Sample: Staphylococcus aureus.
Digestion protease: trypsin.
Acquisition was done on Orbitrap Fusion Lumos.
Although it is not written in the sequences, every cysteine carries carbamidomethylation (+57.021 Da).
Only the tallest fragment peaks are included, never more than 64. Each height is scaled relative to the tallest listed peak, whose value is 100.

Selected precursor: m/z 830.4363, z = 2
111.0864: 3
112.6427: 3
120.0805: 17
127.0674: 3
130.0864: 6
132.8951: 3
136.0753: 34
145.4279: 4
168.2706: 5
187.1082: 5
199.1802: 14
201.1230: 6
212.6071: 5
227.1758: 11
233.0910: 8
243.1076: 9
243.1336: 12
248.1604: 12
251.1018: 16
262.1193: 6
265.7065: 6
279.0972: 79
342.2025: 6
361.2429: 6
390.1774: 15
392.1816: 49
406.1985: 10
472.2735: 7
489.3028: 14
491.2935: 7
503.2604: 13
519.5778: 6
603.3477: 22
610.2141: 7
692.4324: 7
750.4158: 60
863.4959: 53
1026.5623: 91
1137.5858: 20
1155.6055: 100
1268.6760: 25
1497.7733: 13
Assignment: YDLLEYLFNQLTK (high)
Monoisotopic mass: 1658.8556 Da
Matched intensity: 85%
Bond coverage: 10 of 12
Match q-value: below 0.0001
Neutral mass: 1658.858 Da
Fragment matches: y9 at 1155.6055, y8 at 1026.5623, b2 at 279.0972, y6 at 750.4158, y7 at 863.4959, b3 at 392.1816, Y immonium at 136.0753, y5 at 603.3477, y9-18 at 1137.5858, F immonium at 120.0805, a2 at 251.1018, FNQ internal at 390.1774, LL-28 internal at 199.1802, y4 at 489.3028, LFNQ internal at 503.2604, y2 at 248.1604, LE internal at 243.1336, LL internal at 227.1758, LEY internal at 406.1985, NQ internal at 243.1076, y4-17 at 472.2735, y3 at 361.2429, FN internal at 262.1193, y1-17 at 130.0864, DLL internal at 342.2025